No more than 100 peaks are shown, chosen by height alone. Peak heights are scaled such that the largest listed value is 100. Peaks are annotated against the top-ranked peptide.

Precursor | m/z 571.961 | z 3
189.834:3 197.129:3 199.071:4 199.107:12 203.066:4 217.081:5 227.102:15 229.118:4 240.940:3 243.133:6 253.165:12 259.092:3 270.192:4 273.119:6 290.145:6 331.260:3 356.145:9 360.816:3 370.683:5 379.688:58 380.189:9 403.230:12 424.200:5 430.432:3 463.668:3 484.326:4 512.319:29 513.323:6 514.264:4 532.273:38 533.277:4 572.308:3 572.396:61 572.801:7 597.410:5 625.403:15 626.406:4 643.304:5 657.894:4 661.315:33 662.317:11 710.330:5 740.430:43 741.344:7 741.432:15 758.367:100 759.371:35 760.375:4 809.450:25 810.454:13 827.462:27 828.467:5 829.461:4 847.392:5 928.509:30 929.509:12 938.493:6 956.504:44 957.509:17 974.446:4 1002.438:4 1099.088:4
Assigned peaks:
- y_6, 758.367
- y_6++, 379.688
- b_8, 956.504
- b_6, 740.430
- y_4, 532.273
- y_6 M+1, 759.371
- y_5, 661.315
- a_8, 928.509
- b_4, 512.319
- b_7, 827.462
- b_7-H2O, 809.450
- b_8 M+1, 957.509
- EP internal, 227.102
- b_6 M+1, 741.432
- b_5, 625.403
- b_7-H2O M+1, 810.454
- EP-CO internal, 199.107
- a_8 M+1, 929.509
- b_2-NH3, 253.165
- y_3, 403.230
- y_5 M+1, 662.317
- EPE internal, 356.145
- y_6++ M+1, 380.189
- y_6-NH3, 741.344
- y_2-NH3, 273.119
- b_4 M+1, 513.323
- LE internal, 243.133
- y_2, 290.145
- b_8-H2O, 938.493
- y_5-H2O, 643.304
- y_6-H2O++, 370.683
- a_5, 597.410
- b_7 M+1, 828.467
- SE internal, 217.081
- y_8, 974.446
- SE-H2O internal, 199.071
- y_6 M+2, 760.375
- b_2, 270.192
- a_4, 484.326
- b_5 M+1, 626.406
- y_4 M+1, 533.277
- DS internal, 203.066
- ID internal, 229.118
- y_4-H2O, 514.264
- EE internal, 259.092
Proposed peptide: LRLEIDSEPEELDR (confidence 99%)
Formula: C72H120N20O28 | Calculated monoisotopic mass: 1712.8581 Da | Share of listed intensity explained: 85% | Bonds covered: 10 of 13 | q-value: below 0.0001 | Source protein: Probable chaperone protein ClpB 2 (clpB2, Q8KA87) | Protein's organism: Chlorobaculum tepidum | Precursor neutral mass: 1712.861 Da | Stretches of unproven order: L1-R2, L3-E4, D13-R14

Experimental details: Sampled organism(s): Chlorobaculum tepidum TLS. Experimental condition: material: whole cell lysate; time: 20 hours post incubation. Digest: trypsin. Fragmentation = HCD.